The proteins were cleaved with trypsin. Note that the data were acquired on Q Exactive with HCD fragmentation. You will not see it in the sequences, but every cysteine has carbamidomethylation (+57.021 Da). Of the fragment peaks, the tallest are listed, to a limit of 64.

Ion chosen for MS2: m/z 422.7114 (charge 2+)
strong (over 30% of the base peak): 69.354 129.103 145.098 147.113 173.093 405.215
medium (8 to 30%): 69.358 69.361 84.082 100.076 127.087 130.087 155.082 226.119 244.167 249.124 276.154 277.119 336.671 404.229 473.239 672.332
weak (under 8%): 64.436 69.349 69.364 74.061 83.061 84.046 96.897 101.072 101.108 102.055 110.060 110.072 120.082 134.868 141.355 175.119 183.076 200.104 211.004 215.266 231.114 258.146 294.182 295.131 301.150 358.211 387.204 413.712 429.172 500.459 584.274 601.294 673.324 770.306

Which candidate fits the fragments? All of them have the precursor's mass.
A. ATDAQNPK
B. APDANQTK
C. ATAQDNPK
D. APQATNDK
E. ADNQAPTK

C
b and y ions matched to peaks: 6 for A, 1 for B, 9 for C, 1 for D and 2 for E.

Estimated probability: 0.99
Ions assigned: 147.113 = y1, 244.167 = y2, 358.211 = y3, 473.239 = y4, 601.294 = y5, 301.150 = y5²⁺, 672.332 = y6, 336.671 = y6²⁺, 173.093 = b2, 129.103 = y1-H2O, 130.087 = y1-NH3, 584.274 = y5-NH3, 155.082 = b2-H2O, 226.119 = b3-H2O, 145.098 = a2, 413.712 = p-H2O²⁺, 200.104 = internal AQ, 429.172 = internal AQDN, 74.061 = T immonium, 84.046 = Q-NH3 immonium, 84.082 = K-NH3 immonium, 101.072 = Q immonium, 101.108 = K immonium